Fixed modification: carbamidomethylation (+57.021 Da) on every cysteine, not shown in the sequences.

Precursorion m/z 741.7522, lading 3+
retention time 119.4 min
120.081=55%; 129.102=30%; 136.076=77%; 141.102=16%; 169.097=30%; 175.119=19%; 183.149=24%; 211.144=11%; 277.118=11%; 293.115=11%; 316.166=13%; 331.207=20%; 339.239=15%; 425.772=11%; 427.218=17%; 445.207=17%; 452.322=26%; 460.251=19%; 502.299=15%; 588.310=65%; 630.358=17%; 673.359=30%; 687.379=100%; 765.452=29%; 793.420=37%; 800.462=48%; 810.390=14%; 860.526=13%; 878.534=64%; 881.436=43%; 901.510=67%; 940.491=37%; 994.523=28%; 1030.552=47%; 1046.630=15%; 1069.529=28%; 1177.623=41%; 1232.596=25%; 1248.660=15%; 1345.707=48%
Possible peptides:
1. PIKIPDTLPAFETLVQEGVR, 99%
Calculated monoisotopic mass: 2222.2311 Da
Error: +1.7 ppm
Cleavages seen: 15 of 19
Residues whose order the peaks leave open: P1-I2, P5-T7, G18-V19
Annotated peaks:
687.379	y6
901.510	y8
588.310	y5
878.534	b8
120.081	imm F
800.462	y7
1345.707	y12
1030.552	y9
1177.623	y10
169.097	int. PA
673.359	y12²⁺
765.452	b7
452.322	b4
183.149	a2
331.207	y3
460.251	y4
175.119	y1
427.218	int. IPDT
445.207	int. PAFE
141.102	int. PA-CO
339.239	b3
1248.660	y11
1046.630	b10
316.166	int. PAF
860.526	b8-H2O
211.144	b2
277.118	int. FE
Probable co-eluting peptide: IGIADPDGAALYEFYQNGALK [z=3] - y5 502.299, y6 630.358, y7 793.420, b10 881.436, y8 940.491, b11 994.523, y9 1069.529, y10 1232.596

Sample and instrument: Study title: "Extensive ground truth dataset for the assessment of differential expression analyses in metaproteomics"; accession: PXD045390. The digestion used trypsin. Instrument: Orbitrap Exploris 480 (fragmentation by HCD).